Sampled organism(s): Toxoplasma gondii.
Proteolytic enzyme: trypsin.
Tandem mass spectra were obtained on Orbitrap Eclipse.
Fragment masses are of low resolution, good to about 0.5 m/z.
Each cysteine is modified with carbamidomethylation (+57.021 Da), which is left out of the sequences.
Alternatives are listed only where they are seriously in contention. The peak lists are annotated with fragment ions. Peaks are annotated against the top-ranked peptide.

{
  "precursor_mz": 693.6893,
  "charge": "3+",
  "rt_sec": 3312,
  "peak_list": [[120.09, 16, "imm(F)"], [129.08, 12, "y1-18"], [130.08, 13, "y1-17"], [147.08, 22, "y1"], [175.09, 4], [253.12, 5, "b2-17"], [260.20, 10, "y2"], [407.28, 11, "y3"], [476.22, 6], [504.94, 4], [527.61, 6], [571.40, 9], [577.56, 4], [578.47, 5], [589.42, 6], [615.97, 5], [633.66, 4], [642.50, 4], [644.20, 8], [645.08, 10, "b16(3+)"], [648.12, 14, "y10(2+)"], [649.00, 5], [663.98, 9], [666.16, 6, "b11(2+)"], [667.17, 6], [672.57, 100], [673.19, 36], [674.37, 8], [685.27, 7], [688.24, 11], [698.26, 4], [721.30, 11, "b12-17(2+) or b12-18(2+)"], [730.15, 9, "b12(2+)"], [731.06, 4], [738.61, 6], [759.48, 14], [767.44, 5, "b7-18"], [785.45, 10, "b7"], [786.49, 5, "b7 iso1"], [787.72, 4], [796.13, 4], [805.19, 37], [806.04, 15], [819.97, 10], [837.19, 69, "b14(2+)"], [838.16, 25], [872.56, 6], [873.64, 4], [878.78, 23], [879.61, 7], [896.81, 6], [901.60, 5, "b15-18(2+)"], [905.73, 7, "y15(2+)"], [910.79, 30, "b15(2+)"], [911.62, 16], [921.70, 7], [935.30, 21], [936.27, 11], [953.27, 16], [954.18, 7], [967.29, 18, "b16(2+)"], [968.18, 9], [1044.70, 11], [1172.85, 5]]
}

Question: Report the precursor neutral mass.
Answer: 2078.046 Da, found by subtracting 1.00728 from the m/z and multiplying the difference by 3.

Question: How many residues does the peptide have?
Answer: The peptide has 17 residues.

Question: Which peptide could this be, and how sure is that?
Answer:
  LRGAEEELREM[Oxidation]QVDFLK	99%

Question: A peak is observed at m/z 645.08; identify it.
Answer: m/z 645.08: b16(3+), the first 16 residues (LRGAEEELREMQVDFL), charge 3+.